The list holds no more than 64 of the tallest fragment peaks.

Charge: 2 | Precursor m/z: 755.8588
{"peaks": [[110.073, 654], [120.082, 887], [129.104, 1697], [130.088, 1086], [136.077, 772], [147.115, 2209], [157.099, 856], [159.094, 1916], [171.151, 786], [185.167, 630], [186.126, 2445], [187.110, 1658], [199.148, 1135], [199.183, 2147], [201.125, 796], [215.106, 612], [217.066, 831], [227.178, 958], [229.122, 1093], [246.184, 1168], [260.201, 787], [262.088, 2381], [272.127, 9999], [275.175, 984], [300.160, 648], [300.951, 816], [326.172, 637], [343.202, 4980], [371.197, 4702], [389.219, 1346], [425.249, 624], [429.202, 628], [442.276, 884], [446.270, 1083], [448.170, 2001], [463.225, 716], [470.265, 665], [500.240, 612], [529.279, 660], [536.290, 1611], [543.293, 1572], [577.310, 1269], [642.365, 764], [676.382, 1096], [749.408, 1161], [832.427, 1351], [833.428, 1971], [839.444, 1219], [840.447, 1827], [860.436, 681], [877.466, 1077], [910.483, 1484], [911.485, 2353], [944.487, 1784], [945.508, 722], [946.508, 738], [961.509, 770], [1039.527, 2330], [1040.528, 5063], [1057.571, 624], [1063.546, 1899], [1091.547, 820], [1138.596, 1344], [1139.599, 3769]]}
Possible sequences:
1. M[Oxidation]NWWQNVFNQK, 0.99
Chemical formula: C69H95N19O18S; Monoisotopic mass: 1509.6823 Da; Intensity explained: 21%; Bond coverage: 8 of 10; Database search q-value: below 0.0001; Precursor neutral mass: 1509.703 Da
Annotated peaks:
| m/z | ion |
|---|---|
| 120.082 | imm(F) |
| 129.104 | y1-H2O |
| 130.088 | y1-NH3 |
| 147.115 | y1 |
| 159.094 | imm(W) |
| 262.088 | b2 |
| 275.175 | y2 |
| 389.219 | y3 |
| 448.170 | b3 |
| 536.290 | y4 |
| 749.408 | y6 |
| 860.436 | y7-NH3 |
| 877.466 | y7 |
| 1063.546 | y8 |

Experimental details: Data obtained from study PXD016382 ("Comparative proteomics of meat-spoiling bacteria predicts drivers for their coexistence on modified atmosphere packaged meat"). Sample details: material: bacterial cells; medium: meat simulation medium; time: exponential growth phase. Proteolytic enzyme: trypsin. The spectra come from Q Exactive HF-X, and fragmentation was by HCD.